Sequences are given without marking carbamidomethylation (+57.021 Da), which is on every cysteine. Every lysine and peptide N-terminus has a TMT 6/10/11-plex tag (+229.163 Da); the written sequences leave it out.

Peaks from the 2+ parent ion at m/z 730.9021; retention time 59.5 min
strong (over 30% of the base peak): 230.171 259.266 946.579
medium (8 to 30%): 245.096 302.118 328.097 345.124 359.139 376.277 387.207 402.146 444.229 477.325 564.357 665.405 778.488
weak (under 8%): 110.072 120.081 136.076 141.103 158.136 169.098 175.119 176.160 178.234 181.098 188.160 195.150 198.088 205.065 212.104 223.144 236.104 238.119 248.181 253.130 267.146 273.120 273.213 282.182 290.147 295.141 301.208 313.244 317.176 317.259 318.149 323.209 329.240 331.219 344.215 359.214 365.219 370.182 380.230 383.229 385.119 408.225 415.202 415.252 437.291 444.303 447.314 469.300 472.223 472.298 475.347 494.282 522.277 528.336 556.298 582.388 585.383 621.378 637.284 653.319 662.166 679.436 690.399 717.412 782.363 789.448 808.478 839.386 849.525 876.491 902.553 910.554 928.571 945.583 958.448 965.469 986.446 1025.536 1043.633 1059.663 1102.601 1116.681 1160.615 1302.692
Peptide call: EYMEGFVK - fairly confident, 90%
Theoretical neutral mass: 1459.7787 Da; Matched intensity: 12%; Backbone bonds with an ion: 7 of 7; Protein: Leucine--tRNA ligase (leuS, P36430); Residues: 696-703; Organism: Bacillus subtilis; Stretches of unproven order: none
Marked peaks:
imm. F 120.081
imm. Y 136.076
whole tag 230.171
a1 331.219
b1 359.214
y1 376.277
y2 475.347
a2 494.282
b2 522.277
b3 653.319
y4 679.436
b4 782.363
y5 808.478
b5 839.386
b6 986.446

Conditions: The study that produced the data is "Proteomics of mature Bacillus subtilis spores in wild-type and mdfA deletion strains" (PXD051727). Organism(s): Bacillus subtilis PY79. The sample: strain: PY79; material: mature spores; extract: high pH reversed-phase peptide fraction; fraction: 4. The digestion used trypsin. What were the spectra measured on? Orbitrap Fusion.